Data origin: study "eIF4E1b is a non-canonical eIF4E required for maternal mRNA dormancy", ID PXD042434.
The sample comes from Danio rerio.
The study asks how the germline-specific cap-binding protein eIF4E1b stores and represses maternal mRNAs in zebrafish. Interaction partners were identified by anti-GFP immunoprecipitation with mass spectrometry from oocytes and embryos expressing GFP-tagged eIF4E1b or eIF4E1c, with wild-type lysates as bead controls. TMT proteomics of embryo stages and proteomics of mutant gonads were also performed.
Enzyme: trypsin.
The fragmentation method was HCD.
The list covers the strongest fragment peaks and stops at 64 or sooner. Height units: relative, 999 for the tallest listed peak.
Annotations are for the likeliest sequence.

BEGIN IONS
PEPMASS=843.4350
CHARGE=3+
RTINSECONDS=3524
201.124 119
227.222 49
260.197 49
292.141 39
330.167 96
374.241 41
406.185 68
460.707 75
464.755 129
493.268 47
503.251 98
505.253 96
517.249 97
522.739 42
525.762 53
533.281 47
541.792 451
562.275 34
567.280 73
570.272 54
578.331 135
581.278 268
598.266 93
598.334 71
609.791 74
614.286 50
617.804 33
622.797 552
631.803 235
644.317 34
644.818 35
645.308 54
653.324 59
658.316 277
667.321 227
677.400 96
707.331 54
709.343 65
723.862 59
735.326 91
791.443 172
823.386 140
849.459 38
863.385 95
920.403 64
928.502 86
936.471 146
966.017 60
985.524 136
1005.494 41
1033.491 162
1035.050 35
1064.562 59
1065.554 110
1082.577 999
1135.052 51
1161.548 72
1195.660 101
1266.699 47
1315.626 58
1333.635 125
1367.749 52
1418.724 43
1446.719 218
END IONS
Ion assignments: 260.197 [y2], 374.241 [y3], 578.331 [y5], 677.400 [y6], 791.443 [y7], 928.502 [y8], 464.755 [y8^2+], 985.524 [y9], 493.268 [y9^2+], 1082.577 [y10], 541.792 [y10^2+], 1195.660 [y11], 598.334 [y11^2+], 1266.699 [y12], 1367.749 [y13], 966.017 [y18^2+], 201.124 [b2], 330.167 [b3], 598.266 [b5], 735.326 [b6], 863.385 [b7], 920.403 [b8], 460.707 [b8^2+], 1033.491 [b9], 517.249 [b9^2+], 1161.548 [b10], 581.278 [b10^2+], 631.803 [b11^2+], 1333.635 [b12], 667.321 [b12^2+], 1446.719 [b13], 723.862 [b13^2+], 1135.052 [b21^2+], 1065.554 [y10-NH3], 533.281 [y10-NH3^2+], 622.797 [b11-H2O^2+], 1315.626 [b12-H2O], 658.316 [b12-H2O^2+], 570.272 [a5], 707.331 [a6], 1005.494 [a9], 1418.724 [a13], 292.141 [PGH internal], 406.185 [PGHN internal], 505.253 [PGHNV internal], 562.275 [PGHNVG internal]
Proposed sequence: SIEMHHQGLQTALPGHNVGFNIK (confidence 99%)
Molecular formula: C111H174N34O32S; Bond coverage: 18 of 22; Protein match: Elongation factor 1-alpha (eef1a1l3, Q7ZWA1); Location: 316-338; Protein's organism: Danio rerio; Observed mass: 2527.283 Da; Order taken from the database: S1-I2, M4-H5, G19-F20, I22-K23